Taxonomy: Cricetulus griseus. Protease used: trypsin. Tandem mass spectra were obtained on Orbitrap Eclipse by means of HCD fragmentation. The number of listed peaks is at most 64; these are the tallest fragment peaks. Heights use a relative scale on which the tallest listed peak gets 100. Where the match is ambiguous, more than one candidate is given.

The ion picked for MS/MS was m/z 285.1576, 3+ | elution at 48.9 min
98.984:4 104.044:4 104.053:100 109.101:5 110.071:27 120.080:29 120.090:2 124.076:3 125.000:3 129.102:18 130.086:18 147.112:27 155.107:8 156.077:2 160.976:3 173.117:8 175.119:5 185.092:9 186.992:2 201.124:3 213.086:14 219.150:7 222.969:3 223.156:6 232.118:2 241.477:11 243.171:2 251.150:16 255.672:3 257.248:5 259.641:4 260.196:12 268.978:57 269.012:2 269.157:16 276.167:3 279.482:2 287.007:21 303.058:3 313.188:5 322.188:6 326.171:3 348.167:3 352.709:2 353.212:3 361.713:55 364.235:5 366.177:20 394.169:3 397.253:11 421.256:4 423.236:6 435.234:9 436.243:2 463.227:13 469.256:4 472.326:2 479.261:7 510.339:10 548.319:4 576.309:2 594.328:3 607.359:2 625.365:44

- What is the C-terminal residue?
  Lysine, K.

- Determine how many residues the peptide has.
  Residues: 7.

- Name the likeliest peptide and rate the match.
  MPDLHLK
Reliability: almost certain
Could also be: nothing close

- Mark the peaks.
  104.05 is imm(M); 361.71 is y6^2+; 625.37 is y5; 147.11 is y1; 110.07 is imm(H); 366.18 is internal-DLH; 129.10 is y1-18; 130.09 is y1-17; 251.15 is internal-LH; 213.09 is internal-PD; 463.23 is internal-PDLH; 260.20 is y2; 397.25 is y3; 241.48 is y6^3+; 510.34 is y4; 185.09 is internal-PD-28; 479.26 is internal-DLHL; 223.16 is internal-LH-28; 313.19 is y5^2+; 364.24 is internal-LHL; 255.67 is y4^2+; 326.17 is internal-PDL; 243.17 is y2-17; 352.71 is y6-18^2+; 607.36 is y5-18; 576.31 is internal-PDLHL; 279.48 is precursor-17^3+